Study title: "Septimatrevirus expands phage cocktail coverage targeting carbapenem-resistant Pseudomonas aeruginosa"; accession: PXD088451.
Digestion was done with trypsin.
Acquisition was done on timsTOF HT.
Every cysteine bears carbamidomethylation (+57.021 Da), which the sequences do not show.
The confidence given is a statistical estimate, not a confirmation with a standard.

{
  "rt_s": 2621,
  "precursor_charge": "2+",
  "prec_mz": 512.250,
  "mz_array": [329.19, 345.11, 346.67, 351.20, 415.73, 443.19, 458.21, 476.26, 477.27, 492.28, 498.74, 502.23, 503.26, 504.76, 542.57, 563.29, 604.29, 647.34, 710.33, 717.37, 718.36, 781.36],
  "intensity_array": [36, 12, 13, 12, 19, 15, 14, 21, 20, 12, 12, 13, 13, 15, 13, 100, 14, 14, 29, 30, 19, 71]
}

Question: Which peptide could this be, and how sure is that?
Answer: ELAM(ox)SFPGR (0.99)

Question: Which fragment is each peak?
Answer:
329.19 → y3
346.67 → y6-18(2+)
443.19 → b4-18
476.26 → y4
563.29 → y5
710.33 → y6
781.36 → y7

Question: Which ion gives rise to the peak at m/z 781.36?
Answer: For m/z 781.36, the assignment is y7: the last 7 residues (AMSFPGR), charge 1+.

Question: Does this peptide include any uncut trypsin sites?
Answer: None present.

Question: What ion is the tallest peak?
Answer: The peak at m/z 563.29 comes from y5, that is, the last 5 residues (SFPGR), charge 1+.

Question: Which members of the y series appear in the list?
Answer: y3, y4, y5, y6 and y7.